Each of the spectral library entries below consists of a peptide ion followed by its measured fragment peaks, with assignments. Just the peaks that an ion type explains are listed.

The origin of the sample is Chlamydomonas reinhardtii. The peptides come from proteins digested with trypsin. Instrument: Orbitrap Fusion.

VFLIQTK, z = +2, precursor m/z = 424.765
[120.081] 72.9 "imm. F"
[129.102] 6.6 "y1-18"
[147.113] 6.5 "y1"
[212.103] 10.8 "int. QT-18"
[219.149] 100.0 "a2"
[230.113] 5.4 "int. QT"
[230.150] 5.1 "y2-18"
[233.164] 15.1 "int. FL-28"
[242.150] 9.4 "int. IQ"
[247.144] 21.2 "b2"
[248.160] 17.9 "y2"
[261.160] 7.2 "int. FL"
[355.233] 6.5 "int. LIQ"
[358.207] 21.2 "y3-18"
[359.192] 32.4 "y3-17"
[374.243] 6.6 "int. FLI"
[376.218] 18.7 "y3"
[489.303] 42.5 "y4"
[502.303] 6.0 "int. FLIQ"
[602.387] 78.3 "y5"
[749.455] 40.3 "y6"
Chance of being right: 99%

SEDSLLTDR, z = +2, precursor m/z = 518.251
[175.119] 25.1 "y1"
[189.087] 71.0 "a2"
[199.072] 5.5 "b2-18"
[201.123] 6.2 "int. SL"
[215.139] 4.6 "int. LT"
[217.082] 49.5 "b2"
[290.145] 5.6 "y2"
[332.108] 22.6 "b3"
[374.166] 6.2 "y3-17"
[391.193] 33.1 "y3"
[401.130] 7.4 "b4-18"
[419.141] 15.1 "b4"
[504.277] 68.8 "y4"
[509.245] 4.8 "prec-18^2"
[514.213] 4.6 "b5-18"
[617.360] 25.8 "y5"
[704.394] 55.1 "y6"
[801.410] 5.7 "y7-18"
[819.421] 100.0 "y7"
[930.453] 7.0 "y8-18"
[948.461] 6.1 "y8"
Chance of being right: 99%